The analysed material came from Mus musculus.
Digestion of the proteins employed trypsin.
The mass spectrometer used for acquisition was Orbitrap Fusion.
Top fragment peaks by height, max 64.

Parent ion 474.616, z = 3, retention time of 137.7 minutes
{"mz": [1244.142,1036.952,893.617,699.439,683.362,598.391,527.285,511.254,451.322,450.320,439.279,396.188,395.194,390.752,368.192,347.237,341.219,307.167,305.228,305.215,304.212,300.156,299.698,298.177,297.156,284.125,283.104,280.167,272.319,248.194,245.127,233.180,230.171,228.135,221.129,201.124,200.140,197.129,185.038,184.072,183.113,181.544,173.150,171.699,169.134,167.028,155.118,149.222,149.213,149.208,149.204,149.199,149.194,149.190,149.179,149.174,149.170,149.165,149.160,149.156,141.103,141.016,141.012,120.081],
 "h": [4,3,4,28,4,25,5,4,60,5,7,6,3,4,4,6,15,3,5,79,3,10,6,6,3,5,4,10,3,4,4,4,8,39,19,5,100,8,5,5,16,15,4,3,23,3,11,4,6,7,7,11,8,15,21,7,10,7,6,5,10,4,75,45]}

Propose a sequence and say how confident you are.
{"NIIADPVTFK(+304.21)": 0.99}

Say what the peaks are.
451.322 [y(1)], 598.391 [y(2)], 299.698 [y(2)(2+)], 699.439 [y(3)], 228.135 [b(2)], 341.219 [b(3)], 527.285 [b(5)], 390.752 [y(4)-18(2+)], 439.279 [y(5)-18(2+)], 200.140 [a(2)], 280.167 [internal-PVT-18], 284.125 [internal-ADP], 298.177 [internal-PVT], 300.156 [internal-IAD], 120.081 [imm(F)], 305.215 [tag ion]